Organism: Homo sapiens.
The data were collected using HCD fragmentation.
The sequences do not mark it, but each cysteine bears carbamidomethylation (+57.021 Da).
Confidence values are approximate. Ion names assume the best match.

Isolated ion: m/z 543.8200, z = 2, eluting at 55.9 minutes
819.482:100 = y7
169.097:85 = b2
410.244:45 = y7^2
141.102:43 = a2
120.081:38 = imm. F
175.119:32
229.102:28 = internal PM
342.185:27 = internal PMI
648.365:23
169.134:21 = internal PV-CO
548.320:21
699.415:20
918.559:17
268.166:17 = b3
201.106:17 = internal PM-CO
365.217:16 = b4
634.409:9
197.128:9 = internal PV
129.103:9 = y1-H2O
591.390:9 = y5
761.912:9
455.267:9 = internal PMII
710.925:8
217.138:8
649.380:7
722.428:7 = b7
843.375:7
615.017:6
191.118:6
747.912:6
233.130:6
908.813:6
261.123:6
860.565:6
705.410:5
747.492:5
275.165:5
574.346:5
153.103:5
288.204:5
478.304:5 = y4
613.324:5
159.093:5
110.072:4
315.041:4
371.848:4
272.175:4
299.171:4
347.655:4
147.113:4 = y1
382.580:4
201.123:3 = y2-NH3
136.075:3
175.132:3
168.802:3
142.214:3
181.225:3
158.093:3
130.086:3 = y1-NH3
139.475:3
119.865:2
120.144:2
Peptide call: APVPMIIFAK 0.90
Calculated monoisotopic mass: 1085.6307 Da | Explained intensity: 63% | Measured neutral mass: 1085.625 Da